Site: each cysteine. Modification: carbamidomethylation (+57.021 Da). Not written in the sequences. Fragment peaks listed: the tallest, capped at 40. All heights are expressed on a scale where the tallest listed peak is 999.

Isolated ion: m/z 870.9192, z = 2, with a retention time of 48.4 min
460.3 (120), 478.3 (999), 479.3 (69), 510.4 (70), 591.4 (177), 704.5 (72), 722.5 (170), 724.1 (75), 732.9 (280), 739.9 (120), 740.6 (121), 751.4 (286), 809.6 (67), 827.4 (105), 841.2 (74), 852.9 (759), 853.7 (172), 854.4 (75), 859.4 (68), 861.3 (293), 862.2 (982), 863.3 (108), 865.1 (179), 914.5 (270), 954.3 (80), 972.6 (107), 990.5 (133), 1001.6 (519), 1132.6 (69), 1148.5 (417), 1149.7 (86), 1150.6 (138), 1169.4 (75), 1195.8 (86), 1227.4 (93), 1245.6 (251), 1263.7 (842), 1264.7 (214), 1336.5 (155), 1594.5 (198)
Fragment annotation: 460.3: y4-H2O | 478.3: y4 | 479.3: y4 13C | 591.4: y5 | 722.5: b6-H2O | 724.1: y12-H2O^2 | 732.9: y12^2 | 740.6: b6 | 751.4: y6 | 809.6: b7-H2O | 827.4: b7 | 862.2: prec-H2O^2 | 914.5: y7 | 972.6: b8-H2O | 990.5: b8 | 1001.6: y8 | 1132.6: b9-H2O | 1148.5: y9 | 1150.6: b9 | 1245.6: b10-H2O | 1263.7: b10 | 1264.7: b10 13C | 1336.5: y11 | 1594.5: b13
Candidate: LYQSTFSYCLPSFK - almost certain
Modifications: only the fixed ones
Molecular formula: C82H117N17O23S
Mass error: +0.5 ppm
Bond coverage: 9 of 13
Precursor neutral mass: 1739.824 Da
Residues the ladder does not order: L1-Y2, S4-T5, P11-F13

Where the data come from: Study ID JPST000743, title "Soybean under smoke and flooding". Digestion protease: trypsin. Which instrument? LTQ Orbitrap. MS2 resolution: low (0.5 m/z tolerance).